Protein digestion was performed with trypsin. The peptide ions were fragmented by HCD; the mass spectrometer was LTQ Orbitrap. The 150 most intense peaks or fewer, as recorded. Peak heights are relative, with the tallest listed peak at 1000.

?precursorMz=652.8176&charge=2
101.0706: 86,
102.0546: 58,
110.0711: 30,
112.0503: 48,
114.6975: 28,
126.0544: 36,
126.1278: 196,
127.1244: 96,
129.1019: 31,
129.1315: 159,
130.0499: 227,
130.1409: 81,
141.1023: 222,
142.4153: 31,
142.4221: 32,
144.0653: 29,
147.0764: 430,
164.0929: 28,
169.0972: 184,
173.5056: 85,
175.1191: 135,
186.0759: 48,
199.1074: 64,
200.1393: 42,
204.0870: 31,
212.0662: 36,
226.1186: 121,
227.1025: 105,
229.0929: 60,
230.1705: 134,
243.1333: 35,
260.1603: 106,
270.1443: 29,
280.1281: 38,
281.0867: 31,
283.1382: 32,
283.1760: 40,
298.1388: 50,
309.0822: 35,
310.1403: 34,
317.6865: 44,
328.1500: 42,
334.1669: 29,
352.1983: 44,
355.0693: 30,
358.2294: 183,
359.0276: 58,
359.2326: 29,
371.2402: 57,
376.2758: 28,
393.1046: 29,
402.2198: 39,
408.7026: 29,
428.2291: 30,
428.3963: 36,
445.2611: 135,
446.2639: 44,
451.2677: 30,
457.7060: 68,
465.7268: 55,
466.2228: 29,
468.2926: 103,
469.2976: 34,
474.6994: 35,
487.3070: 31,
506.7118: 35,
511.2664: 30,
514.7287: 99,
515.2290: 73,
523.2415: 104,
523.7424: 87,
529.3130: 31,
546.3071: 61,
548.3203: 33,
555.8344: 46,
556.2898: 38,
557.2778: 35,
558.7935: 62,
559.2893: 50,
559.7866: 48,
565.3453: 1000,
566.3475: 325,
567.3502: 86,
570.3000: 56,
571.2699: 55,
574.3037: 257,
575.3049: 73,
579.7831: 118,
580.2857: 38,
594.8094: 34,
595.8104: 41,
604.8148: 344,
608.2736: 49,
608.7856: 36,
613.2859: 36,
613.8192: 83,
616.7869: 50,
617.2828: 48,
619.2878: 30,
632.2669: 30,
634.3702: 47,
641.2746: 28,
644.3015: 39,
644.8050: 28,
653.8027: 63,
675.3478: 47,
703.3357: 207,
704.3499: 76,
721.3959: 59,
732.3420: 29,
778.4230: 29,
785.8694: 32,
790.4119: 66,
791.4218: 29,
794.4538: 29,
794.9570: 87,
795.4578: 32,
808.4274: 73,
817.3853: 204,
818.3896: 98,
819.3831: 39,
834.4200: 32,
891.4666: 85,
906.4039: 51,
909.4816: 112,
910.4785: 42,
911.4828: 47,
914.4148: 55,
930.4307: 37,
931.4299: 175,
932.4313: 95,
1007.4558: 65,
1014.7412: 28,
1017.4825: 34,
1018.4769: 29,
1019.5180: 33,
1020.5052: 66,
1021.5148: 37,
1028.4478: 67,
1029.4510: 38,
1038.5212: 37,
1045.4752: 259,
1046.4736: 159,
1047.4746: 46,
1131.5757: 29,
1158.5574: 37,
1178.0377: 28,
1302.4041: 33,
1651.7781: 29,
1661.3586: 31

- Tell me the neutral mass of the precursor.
  M = (m/z − 1.00728) × 2 = 1303.621 Da.

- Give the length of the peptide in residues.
  Residue count: 9.

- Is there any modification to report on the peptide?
  Yes. Modification list: a TMT 6/10/11-plex tag on the N-terminus.

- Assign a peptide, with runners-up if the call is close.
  {"(tmt)-QSEENNNLQ": 0.99}

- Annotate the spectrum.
  y1 147.0764
y2 260.1603
b1 358.2294
b2 445.2611
b3 574.3037
b5 817.3853
b6 931.4299
b7 1045.4752
b8 1158.5574
y2-NH3 243.1333
b3-H2O 556.2898
b3-NH3 557.2778
b7-NH3 1028.4478
a3 546.3071
a7 1017.4825
precursor-NH3 2+ 644.3015
immonium Q 101.0706
immonium E 102.0546
cleaved tag 230.1705
reporter ion 126.1278
reporter ion 127.1244
reporter ion 129.1315
reporter ion 130.1409
b1 isotope 359.2326
b2 isotope 446.2639
b3 isotope 575.3049
precursor-NH3 2+ isotope 644.8050
b5 isotope 818.3896
b6 isotope 932.4313
a7 isotope 1018.4769
b7-NH3 isotope 1029.4510
b7 isotope 1046.4736
b7 2nd isotope 1047.4746